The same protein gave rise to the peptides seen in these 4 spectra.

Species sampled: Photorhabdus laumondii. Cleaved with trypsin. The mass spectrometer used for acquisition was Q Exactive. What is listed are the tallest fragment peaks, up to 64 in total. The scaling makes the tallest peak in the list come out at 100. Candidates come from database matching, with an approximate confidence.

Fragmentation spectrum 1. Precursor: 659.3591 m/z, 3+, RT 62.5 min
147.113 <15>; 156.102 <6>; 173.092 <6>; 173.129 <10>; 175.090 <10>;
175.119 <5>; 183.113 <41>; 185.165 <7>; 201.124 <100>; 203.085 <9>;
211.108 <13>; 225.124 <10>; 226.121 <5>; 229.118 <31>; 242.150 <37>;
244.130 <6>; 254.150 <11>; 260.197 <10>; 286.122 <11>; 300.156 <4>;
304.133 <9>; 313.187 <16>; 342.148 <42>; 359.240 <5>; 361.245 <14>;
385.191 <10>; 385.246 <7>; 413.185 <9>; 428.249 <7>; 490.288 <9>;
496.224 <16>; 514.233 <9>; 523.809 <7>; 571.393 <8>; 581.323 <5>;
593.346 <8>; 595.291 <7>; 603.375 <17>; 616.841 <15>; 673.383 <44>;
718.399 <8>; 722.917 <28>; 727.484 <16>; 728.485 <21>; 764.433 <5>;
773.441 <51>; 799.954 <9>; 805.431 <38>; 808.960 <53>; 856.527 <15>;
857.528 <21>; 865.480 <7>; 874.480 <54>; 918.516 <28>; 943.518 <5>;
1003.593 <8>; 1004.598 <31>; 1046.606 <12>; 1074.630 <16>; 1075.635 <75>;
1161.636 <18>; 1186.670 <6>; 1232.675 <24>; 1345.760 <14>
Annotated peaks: y1+ +K at 147.113, y2+ +L at 260.197, y3+ +T at 361.245, y4+ +E at 490.288, y5+ +I at 603.375, y6+ +D at 718.399, y7+ +S at 805.431, y8+ +I at 918.516, y9+ +K at 1046.606, y9++ at 523.809, y10+ +D at 1161.636, y10++ at 581.323, y11+ +A at 1232.675, y11++ at 616.841, y12+ +L at 1345.760, y12++ at 673.383, y13++ +V at 722.917, y14++ +T at 773.441, y15++ +A at 808.960, y16++ +M at 874.480, b2+ +EV at 229.118, y14-H2O++ at 764.433, y15-H2O++ at 799.954, y16-H2O++ at 865.480, b2-H2O+ at 211.108, b3-H2O+ at 342.148, b4-H2O+ at 413.185, b5-H2O+ at 514.233, a2+ at 201.124, int(AT) at 173.092, int(MA-CO) at 175.090, int(MA) at 203.085, int(DK) at 244.130, int(MAT-H2O) at 286.122, int(LAD) at 300.156, int(MAT) at 304.133, int(ATVL) at 385.246, int(LADK) at 428.249
Call: EVMATVLADKISDIETLK, very high
Probable second peptide in the scan: LQAFEGVVIAIR [z=2] - y1+ at 175.119, b2+ at 242.150, b3+ at 313.187, y3+ at 359.240, y5+ at 571.393, y7+ at 727.484, y8+ at 856.527, y9+ at 1003.593, y10+ at 1074.630

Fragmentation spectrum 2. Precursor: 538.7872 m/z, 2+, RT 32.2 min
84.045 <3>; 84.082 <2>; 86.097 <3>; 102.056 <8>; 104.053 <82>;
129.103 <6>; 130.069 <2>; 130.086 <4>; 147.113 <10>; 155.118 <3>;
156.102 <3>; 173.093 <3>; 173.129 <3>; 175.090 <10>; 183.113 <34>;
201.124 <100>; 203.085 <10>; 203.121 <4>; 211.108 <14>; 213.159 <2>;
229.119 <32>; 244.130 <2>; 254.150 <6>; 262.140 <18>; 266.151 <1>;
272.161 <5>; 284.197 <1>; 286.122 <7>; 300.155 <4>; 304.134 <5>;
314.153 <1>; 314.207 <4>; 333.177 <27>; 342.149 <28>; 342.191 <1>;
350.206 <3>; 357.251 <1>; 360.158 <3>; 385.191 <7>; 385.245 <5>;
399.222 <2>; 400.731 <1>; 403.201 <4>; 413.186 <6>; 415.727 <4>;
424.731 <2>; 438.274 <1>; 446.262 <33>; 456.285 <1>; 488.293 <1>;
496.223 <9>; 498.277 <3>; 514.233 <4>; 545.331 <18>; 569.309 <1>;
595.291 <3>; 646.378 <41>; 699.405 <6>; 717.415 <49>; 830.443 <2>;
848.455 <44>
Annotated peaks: y1+ +K at 147.113, y2+ +D at 262.140, y3+ +A at 333.177, y4+ +L at 446.262, y5+ +V at 545.331, y6+ +T at 646.378, y7+ +A at 717.415, y8+ +M at 848.455, y8++ at 424.731, b2+ +EV at 229.119, b3+ +M at 360.158, y1-H2O+ at 129.103, y1-NH3+ at 130.086, y2-H2O+ at 244.130, y7-H2O+ at 699.405, y7-H2O++ at 350.206, y8-H2O+ at 830.443, y8-H2O++ at 415.727, b2-H2O+ at 211.108, b3-H2O+ at 342.149, b4-H2O+ at 413.186, b5-H2O+ at 514.233, a1+ at 102.056, a2+ at 201.124, int(AT) at 173.093, int(MA-CO) at 175.090, int(MA) at 203.085, int(VL) at 213.159, int(ATV-H2O) at 254.150, int(ATV) at 272.161, int(VLA) at 284.197, int(MAT-H2O) at 286.122, int(LAD) at 300.155, int(MAT) at 304.134, int(TVL) at 314.207, int(ATVL) at 385.245, int(VLAD) at 399.222, int(VMAT) at 403.201, Imm-E-H2O at 84.045, Imm-K-NH3 at 84.082, Imm-L/I at 86.097, Imm-M at 104.053
Call: EVMATVLADK, very high

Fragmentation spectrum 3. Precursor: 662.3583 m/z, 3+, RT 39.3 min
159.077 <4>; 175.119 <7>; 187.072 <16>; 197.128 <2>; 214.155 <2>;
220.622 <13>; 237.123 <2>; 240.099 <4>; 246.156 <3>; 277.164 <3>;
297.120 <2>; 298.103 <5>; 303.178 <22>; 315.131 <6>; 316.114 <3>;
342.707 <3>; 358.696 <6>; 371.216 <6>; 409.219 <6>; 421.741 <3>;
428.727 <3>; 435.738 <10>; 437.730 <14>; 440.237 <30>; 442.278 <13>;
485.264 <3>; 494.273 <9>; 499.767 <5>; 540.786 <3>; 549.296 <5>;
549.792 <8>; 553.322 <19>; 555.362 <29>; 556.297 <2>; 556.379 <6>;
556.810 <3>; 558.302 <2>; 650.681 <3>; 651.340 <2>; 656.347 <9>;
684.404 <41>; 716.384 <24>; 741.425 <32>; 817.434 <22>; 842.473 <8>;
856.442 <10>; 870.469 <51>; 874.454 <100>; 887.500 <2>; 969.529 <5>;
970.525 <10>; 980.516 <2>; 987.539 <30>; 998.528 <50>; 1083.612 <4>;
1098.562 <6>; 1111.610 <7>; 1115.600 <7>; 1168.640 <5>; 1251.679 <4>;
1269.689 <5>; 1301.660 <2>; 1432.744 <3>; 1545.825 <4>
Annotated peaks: y1+ +R at 175.119, y2+ +A at 246.156, y3+ +G at 303.178, y4+ +H at 440.237, y4++ at 220.622, y5+ +L at 553.322, y5++ at 277.164, y6+ +Y at 716.384, y6++ at 358.696, y7+ +T at 817.434, y7++ at 409.219, y8+ +G at 874.454, y8++ at 437.730, y9+ +L at 987.539, y9++ at 494.273, y10+ +Q at 1115.600, y10++ at 558.302, y12+ +GE at 1301.660, y12++ at 651.340, b4+ at 442.278, b5+ +L at 555.362, b6+ +E at 684.404, b6++ at 342.707, b7+ +G at 741.425, b7++ at 371.216, b8+ +E at 870.469, b8++ at 435.738, b9+ +Q at 998.528, b9++ at 499.767, b10+ +L at 1111.610, b11+ +G at 1168.640, b12+ +T at 1269.689, b13+ +Y at 1432.744, b14+ +L at 1545.825, y8-H2O+ at 856.442, y8-H2O++ at 428.727, y9-H2O+ at 969.529, y9-H2O++ at 485.264, y10-NH3+ at 1098.562, y10-H2O++ at 549.296, y10-NH3++ at 549.792, b9-H2O+ at 980.516, b12-H2O+ at 1251.679, a8+ at 842.473, a9+ at 970.525, a10+ at 1083.612, prec-H2O+++ at 656.347, int(GT) at 159.077, int(EG) at 187.072, int(GEQ-H2O) at 297.120, int(EGE-H2O) at 298.103, int(GEQ) at 315.131, int(EGE) at 316.114
Call: RVSVLEGEQLGTYLHGAR, very high

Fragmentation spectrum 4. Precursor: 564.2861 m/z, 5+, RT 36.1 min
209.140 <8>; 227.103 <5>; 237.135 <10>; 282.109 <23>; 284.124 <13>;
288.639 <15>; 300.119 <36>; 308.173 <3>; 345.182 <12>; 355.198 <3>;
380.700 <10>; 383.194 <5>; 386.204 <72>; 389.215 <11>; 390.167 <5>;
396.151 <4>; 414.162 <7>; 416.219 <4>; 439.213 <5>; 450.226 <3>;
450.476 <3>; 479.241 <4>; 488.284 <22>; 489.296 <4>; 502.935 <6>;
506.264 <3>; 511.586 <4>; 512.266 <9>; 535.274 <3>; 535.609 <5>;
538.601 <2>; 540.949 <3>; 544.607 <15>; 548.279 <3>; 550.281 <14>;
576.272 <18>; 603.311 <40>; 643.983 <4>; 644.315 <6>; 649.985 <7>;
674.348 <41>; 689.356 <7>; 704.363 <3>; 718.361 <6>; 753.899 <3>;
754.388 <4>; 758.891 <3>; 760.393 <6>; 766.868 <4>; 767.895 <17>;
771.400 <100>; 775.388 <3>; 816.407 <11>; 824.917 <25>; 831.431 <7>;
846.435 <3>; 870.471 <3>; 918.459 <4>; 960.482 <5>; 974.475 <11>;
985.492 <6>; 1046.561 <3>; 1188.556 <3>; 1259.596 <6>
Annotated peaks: y3+ +VDR at 389.215, y4+ +V at 488.284, y5+ +D at 603.311, y6+ +A at 674.348, y7+ +P at 771.400, y7++ at 386.204, y8+ +V at 870.471, y9+ +D at 985.492, b2+ +HV at 237.135, b3+ +A at 308.173, b4+ +M at 439.213, b5+ +H at 576.272, b5++ at 288.639, b6+ +I at 689.356, b6++ at 345.182, b7+ +A at 760.393, b7++ at 380.700, b8+ +A at 831.431, b8++ at 416.219, b9+ +S at 918.459, b10+ +K at 1046.561, b13++ +PEY at 718.361, b13+++ at 479.241, b14++ +V at 767.895, b14+++ at 512.266, b15++ +N at 824.917, b15+++ at 550.281, b18++ +PSD at 974.475, b18+++ at 649.985, b14-H2O++ at 758.891, b15-NH3++ at 816.407, a2+ at 209.140, a5+ at 548.279, int(PE) at 227.103, int(PSD-H2O) at 282.109, int(PAD) at 284.124, int(PSD) at 300.119, int(KPE) at 355.198, int(DVPA) at 383.194, int(PEY) at 390.167, int(NPSD) at 414.162, y4+ 13C at 489.296
Call: HVAMHIAASKPEYVNPSDVPADVVDR, very high

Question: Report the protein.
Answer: Elongation factor Ts (tsf, Q7N8P6).

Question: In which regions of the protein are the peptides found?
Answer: EVMATVLADK (97-106), EVMATVLADKISDIETLK (97-114), RVSVLEGEQLGTYLHGAR (136-153), HVAMHIAASKPEYVNPSDVPADVVDR (170-195).

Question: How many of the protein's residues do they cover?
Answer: 62 of its 283 residues (22%).